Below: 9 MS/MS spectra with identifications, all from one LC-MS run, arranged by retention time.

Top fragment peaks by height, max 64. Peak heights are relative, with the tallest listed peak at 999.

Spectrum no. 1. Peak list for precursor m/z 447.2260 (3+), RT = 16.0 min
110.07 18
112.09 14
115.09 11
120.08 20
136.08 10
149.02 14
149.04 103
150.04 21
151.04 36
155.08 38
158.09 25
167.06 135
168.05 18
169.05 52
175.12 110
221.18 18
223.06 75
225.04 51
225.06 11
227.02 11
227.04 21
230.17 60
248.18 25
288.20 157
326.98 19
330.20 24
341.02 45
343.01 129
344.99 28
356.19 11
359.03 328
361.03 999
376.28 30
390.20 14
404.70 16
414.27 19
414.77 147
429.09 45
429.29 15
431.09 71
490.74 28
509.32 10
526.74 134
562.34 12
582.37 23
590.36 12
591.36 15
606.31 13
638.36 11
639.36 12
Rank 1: (tmt)-C(cam)FRDEDLR, fairly high
Elemental formula: C53[13C]4H91N16[15N]O18S
Calculated monoisotopic mass: 1338.6553 Da
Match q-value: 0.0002
Protein: Aspartate--tRNA(Asp/Asn) ligase (aspS, A0A6P1ZJT6)
Order taken from the database: F2-D4, E5-D6
Fragment assignments:
mz,ion
112.09,immonium R-NH3
120.08,immonium F
158.09,y(1)-NH3
175.12,y(1)
230.17,whole tag
288.20,y(2)
390.20,b(1)
404.70,b(4)^2
526.74,b(6)^2

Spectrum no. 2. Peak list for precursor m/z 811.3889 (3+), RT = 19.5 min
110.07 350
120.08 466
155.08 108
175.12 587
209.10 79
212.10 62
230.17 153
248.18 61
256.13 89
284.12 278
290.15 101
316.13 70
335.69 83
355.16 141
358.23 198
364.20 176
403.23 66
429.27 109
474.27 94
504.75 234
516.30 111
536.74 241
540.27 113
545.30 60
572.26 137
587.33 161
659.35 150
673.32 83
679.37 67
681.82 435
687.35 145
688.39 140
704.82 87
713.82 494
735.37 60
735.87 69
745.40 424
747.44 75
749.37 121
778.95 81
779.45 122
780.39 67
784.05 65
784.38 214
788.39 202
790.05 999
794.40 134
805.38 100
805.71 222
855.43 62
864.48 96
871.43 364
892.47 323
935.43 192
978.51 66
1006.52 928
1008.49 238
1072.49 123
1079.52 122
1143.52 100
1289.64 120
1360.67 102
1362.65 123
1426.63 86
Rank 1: (tmt)-QASATGFNPGEAHM(ox)ENAAIDR, high
Elemental formula: C98[13C]4H159N30[15N]O36S
Calculated monoisotopic mass: 2431.1389 Da
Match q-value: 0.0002
Order taken from the database: P9-E11
Fragment assignments:
mz,ion
110.07,immonium H
120.08,immonium F
155.08,int. PG
175.12,y(1)
209.10,int. AH
212.10,int. NP
230.17,whole tag
284.12,int. PGE
290.15,y(2)
355.16,int. PGEA
358.23,b(1)
403.23,y(3)
429.27,b(2)
474.27,y(4)
504.75,y(9)-CH4SO^2
516.30,b(3)
536.74,y(9)^2
540.27,y(10)-CH4SO^2
545.30,y(5)
572.26,y(10)^2
587.33,b(4)
659.35,y(6)
681.82,y(13)-CH4SO^2
688.39,b(5)
704.82,y(13)-H2O^2
713.82,y(13)^2
745.40,b(6)
749.37,b(13)^2
788.39,y(7)
790.05,precursor-CH4SO^3
805.38,precursor-H2O^3
805.71,precursor-NH3^3
864.48,a(7)
871.43,y(8)-CH4SO
892.47,b(7)
935.43,y(8)
978.51,a(8)
1006.52,b(8)
1072.49,y(9)
1079.52,y(10)-CH4SO
1143.52,y(10)
1289.64,b(11)
1360.67,b(12)
1426.63,y(13)

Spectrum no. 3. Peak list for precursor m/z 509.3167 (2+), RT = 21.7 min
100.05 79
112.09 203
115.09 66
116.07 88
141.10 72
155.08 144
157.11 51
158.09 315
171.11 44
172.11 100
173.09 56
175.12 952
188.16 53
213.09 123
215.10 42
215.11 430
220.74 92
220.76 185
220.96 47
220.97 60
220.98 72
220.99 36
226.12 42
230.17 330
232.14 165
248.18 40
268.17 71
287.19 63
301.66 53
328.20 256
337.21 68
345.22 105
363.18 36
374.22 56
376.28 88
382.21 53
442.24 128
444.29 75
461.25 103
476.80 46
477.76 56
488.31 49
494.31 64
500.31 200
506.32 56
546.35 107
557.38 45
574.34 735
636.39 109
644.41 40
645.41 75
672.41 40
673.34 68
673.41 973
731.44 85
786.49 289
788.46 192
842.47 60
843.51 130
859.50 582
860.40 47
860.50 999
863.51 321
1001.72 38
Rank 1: (tmt)-GSSIVIGR, high
Elemental formula: C41[13C]4H81N12[15N]O13
Calculated monoisotopic mass: 1016.6181 Da
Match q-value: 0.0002
Order taken from the database: none
Fragment assignments:
mz,ion
112.09,immonium R-NH3
157.11,y(1)-H2O
158.09,y(1)-NH3
171.11,int. IG
175.12,y(1)
215.11,y(2)-NH3
230.17,whole tag
232.14,y(2)
287.19,b(1)
328.20,y(3)-NH3
345.22,y(3)
374.22,b(2)
444.29,y(4)
461.25,b(3)
500.31,precursor-H2O^2
546.35,a(4)
557.38,y(5)
574.34,b(4)
644.41,y(6)
645.41,a(5)
673.41,b(5)
731.44,y(7)
786.49,b(6)
843.51,b(7)

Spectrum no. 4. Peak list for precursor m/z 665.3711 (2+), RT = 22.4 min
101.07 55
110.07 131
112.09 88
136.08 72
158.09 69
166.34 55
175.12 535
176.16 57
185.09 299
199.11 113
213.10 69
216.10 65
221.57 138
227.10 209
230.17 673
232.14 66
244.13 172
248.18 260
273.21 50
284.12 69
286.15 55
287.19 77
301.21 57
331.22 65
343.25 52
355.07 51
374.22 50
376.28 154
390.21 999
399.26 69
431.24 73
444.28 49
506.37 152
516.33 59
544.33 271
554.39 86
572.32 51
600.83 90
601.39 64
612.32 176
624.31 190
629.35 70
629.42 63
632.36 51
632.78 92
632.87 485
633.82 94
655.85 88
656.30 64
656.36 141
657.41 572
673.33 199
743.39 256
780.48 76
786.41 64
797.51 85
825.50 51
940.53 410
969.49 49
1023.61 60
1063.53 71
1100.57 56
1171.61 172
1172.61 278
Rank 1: (tmt)-GSGLLPADSQR, high
Elemental formula: C53[13C]4H97N16[15N]O19
Calculated monoisotopic mass: 1328.7251 Da
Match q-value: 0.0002
Protein: PEP-utilising enzyme mobile domain-containing protein (E8L03_12535, A0ABX6NHH4)
Order taken from the database: P6-A7, S9-Q10
Fragment assignments:
mz,ion
101.07,immonium Q
112.09,immonium R-NH3
158.09,y(1)-NH3
175.12,y(1)
230.17,whole tag
284.12,int. PAD
286.15,y(2)-NH3
287.19,b(1)
374.22,b(2)
390.21,y(3)
431.24,b(3)
516.33,a(4)
544.33,b(4)
629.42,a(5)
656.30,y(6)-NH3
656.36,precursor-H2O^2
657.41,b(5)
673.33,y(6)
786.41,y(7)
797.51,a(7)
825.50,b(7)
940.53,b(8)

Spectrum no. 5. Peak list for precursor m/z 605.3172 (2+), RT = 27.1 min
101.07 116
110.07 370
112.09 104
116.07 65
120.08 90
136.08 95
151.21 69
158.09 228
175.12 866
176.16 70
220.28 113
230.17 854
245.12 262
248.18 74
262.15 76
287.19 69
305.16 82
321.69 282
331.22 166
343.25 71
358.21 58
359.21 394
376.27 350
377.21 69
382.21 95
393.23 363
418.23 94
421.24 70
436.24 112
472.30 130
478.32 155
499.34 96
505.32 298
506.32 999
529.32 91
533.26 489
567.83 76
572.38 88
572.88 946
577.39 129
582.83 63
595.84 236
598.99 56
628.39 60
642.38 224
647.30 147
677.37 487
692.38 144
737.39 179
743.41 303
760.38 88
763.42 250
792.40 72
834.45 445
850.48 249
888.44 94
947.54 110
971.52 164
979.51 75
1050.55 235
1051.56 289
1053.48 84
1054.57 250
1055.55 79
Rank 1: (tmt)-GMDNLQFR, high
Elemental formula: C49[13C]4H85N14[15N]O15S
Calculated monoisotopic mass: 1208.6175 Da
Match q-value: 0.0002
Protein: Pyruvate:ferredoxin oxidoreductase (nifJ, A0ABX6NC80)
Order taken from the database: none
Fragment assignments:
mz,ion
101.07,immonium Q
112.09,immonium R-NH3
120.08,immonium F
158.09,y(1)-NH3
175.12,y(1)
230.17,whole tag
287.19,b(1)
305.16,y(2)-NH3
418.23,b(2)
533.26,b(3)
647.30,b(4)
677.37,y(5)
760.38,b(5)
792.40,y(6)
888.44,b(6)
Likely co-fragmented peptide: (tmt)-ELGYAAISR (2+, m/z 604.85): y(2) 262.15, b(2) 472.30, b(3) 529.32, b(4) 692.38, y(7) 737.39, b(5) 763.42, b(6) 834.45, y(8) 850.48, b(7) 947.54

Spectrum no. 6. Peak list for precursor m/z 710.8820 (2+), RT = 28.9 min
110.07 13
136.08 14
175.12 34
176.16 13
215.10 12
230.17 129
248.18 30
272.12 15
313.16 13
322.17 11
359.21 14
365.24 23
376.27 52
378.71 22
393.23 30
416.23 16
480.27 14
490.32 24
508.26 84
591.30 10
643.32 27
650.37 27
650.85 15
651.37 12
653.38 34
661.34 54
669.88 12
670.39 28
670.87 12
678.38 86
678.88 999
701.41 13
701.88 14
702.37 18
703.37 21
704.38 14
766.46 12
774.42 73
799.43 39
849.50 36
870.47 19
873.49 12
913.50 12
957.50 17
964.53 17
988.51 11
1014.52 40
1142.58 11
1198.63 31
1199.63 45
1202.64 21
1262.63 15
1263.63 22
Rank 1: (tmt)-YDM(ox)IYNK(tmt), fairly high
Elemental formula: C59[13C]8H103N11[15N]2O18S
Calculated monoisotopic mass: 1419.7474 Da
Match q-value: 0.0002
Protein: Amino acid ABC transporter substrate-binding protein (DQK91_19230, A0A6P1ZBH2)
Order taken from the database: none
Fragment assignments:
mz,ion
136.08,immonium Y
230.17,whole tag
365.24,a(1)
376.27,y(1)
393.23,b(1)
480.27,a(2)
490.32,y(2)
508.26,b(2)
591.30,b(3)-CH4SO
653.38,y(3)
678.88,precursor-CH4SO^2
701.88,precursor-H2O^2
702.37,precursor-NH3^2
704.38,b(4)-CH4SO
766.46,y(4)
849.50,y(5)-CH4SO
913.50,y(5)
964.53,y(6)-CH4SO

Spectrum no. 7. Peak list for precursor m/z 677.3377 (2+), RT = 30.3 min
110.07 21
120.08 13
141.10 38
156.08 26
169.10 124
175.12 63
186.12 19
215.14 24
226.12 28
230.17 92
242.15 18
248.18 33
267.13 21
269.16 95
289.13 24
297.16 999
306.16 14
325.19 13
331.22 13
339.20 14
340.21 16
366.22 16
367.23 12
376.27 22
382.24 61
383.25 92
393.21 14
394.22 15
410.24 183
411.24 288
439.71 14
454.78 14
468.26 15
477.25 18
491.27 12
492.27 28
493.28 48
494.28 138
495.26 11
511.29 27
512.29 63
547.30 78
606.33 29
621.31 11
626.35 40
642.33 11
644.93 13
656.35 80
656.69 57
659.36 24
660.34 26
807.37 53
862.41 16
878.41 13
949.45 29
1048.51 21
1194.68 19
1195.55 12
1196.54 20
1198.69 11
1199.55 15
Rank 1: (tmt)-FDEADAAVMR, fairly high
Elemental formula: C55[13C]4H93N14[15N]O19S
Calculated monoisotopic mass: 1352.6597 Da
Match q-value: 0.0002
Order taken from the database: F1-D2, A4-D5
Fragment assignments:
mz,ion
120.08,immonium F
175.12,y(1)
230.17,whole tag
289.13,y(2)-NH3
306.16,y(2)
492.27,b(2)
547.30,y(5)
621.31,b(3)
807.37,b(5)
862.41,y(8)
878.41,b(6)
949.45,b(7)
1048.51,b(8)

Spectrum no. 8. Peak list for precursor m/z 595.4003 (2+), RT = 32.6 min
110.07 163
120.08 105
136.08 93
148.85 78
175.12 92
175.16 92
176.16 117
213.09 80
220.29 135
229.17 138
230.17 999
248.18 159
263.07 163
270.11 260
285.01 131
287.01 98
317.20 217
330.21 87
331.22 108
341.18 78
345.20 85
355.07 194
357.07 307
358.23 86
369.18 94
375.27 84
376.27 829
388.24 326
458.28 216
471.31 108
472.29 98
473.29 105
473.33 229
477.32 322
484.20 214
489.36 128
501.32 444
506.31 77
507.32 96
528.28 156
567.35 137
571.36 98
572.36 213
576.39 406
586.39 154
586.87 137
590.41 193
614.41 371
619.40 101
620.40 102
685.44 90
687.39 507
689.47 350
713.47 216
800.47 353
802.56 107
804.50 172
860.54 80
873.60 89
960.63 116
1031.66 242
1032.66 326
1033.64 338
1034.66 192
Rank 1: (tmt)-SALIVTK(tmt), high
Elemental formula: C49[13C]8H102N10[15N]2O14
Calculated monoisotopic mass: 1188.7848 Da
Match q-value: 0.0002
Protein: NAD kinase (nadK, A0A6P1ZKF9)
Order taken from the database: none
Fragment assignments:
mz,ion
230.17,whole tag
317.20,b(1)
376.27,y(1)
388.24,b(2)
473.33,a(3)
477.32,y(2)
501.32,b(3)
576.39,y(3)
586.39,precursor-H2O^2
614.41,b(4)
689.47,y(4)
713.47,b(5)
802.56,y(5)
873.60,y(6)
Likely co-fragmented peptide: (tmt)-TAAVLMK(tmt) (2+, m/z 596.38): b(3) 473.29, y(2) 507.32, b(4) 572.36, y(3) 620.40, b(5) 685.44

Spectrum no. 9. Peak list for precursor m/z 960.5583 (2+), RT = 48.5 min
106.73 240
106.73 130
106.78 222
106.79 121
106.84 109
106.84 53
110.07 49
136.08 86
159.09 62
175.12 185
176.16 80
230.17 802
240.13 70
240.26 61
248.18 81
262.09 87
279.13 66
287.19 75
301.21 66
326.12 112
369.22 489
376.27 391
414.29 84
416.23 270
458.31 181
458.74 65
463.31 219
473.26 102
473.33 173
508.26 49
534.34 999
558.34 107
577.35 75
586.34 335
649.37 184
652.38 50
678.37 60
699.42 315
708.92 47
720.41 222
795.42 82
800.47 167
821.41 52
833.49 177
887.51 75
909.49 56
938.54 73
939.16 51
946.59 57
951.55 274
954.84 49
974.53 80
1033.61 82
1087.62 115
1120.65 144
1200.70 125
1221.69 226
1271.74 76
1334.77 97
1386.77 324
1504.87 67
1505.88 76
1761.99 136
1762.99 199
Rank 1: (tmt)-GEGLLTSSLLADASK(tmt), high
Elemental formula: C78[13C]8H148N18[15N]2O28
Calculated monoisotopic mass: 1919.0981 Da
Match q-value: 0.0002
Order taken from the database: none
Fragment assignments:
mz,ion
230.17,whole tag
287.19,b(1)
376.27,y(1)
416.23,b(2)
463.31,y(2)
473.26,b(3)
534.34,y(3)
558.34,a(4)
586.34,b(4)
649.37,y(4)
699.42,b(5)
720.41,y(5)
800.47,b(6)
833.49,y(6)
887.51,b(7)
946.59,y(7)
951.55,precursor-H2O^2
974.53,b(8)
1033.61,y(8)
1087.62,b(9)
1120.65,y(9)
1200.70,b(10)
1221.69,y(10)
1271.74,b(11)
1334.77,y(11)
1386.77,b(12)
1504.87,y(13)
1505.88,y(13) iso1

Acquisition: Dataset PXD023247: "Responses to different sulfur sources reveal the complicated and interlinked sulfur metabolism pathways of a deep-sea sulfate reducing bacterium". This one is from Oceanidesulfovibrio marinus. The sample: run type: fraction series; strain: CS1; material: cells. Proteins were cut into peptides with trypsin. MS/MS on Q Exactive Plus, fragmentation by HCD.